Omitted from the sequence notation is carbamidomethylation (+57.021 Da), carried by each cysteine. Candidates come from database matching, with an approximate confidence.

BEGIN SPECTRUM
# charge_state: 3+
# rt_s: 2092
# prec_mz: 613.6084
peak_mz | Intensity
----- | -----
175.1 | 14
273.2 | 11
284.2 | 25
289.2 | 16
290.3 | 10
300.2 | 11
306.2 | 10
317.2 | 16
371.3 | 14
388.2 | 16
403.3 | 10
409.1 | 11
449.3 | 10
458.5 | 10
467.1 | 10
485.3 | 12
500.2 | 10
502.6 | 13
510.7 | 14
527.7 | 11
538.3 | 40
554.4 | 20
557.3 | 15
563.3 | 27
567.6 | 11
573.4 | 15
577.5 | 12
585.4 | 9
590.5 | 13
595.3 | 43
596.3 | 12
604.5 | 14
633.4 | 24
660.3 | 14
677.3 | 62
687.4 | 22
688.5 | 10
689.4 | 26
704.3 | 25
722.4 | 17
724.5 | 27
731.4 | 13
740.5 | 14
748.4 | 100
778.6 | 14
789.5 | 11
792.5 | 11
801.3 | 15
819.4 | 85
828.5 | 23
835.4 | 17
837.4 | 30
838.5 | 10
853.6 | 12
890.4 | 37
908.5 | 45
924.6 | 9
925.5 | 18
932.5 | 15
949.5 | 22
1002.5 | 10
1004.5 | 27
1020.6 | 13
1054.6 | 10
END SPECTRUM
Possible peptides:
1) WFDDGTLNAAANCIDR, probability 0.99
Modified residues: only the fixed ones; Precursor mass error: -1.1 ppm; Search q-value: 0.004; Measured neutral mass: 1837.803 Da; Order not shown by the fragments: W1-D3, D4-T6, I14-D15
Assigned peaks: 175.1 -> y1 | 306.2 -> a2 | 403.3 -> y3 | 449.3 -> b3 | 510.7 -> b9^2 | 563.3 -> y4 | 660.3 -> y5-NH3 | 677.3 -> y5 | 704.3 -> b6-H2O | 722.4 -> b6 | 731.4 -> y6-NH3 | 748.4 -> y6 | 801.3 -> y7-H2O | 819.4 -> y7 | 835.4 -> b7 | 890.4 -> y8 | 949.5 -> b8 | 1002.5 -> b9-H2O | 1004.5 -> y9

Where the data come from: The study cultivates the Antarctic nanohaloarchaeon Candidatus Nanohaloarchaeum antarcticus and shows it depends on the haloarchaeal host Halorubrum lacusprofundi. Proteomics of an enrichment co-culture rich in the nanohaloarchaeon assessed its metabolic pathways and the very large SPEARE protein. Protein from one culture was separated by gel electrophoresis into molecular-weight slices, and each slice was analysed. Sample details: run type: fraction series; organism: Candidatus Nanohaloarchaeum antarcticus with Halorubrum lacusprofundi (enrichment co-culture); material: cells (whole cell protein extract); extract: SDS-PAGE gel slice, in-gel trypsin digest; fraction: gel slice 95-175 kDa. The enzyme used for digestion was trypsin. The data come from Orbitrap Fusion Lumos. Low-resolution MS/MS; allow 0.5 m/z on fragment masses.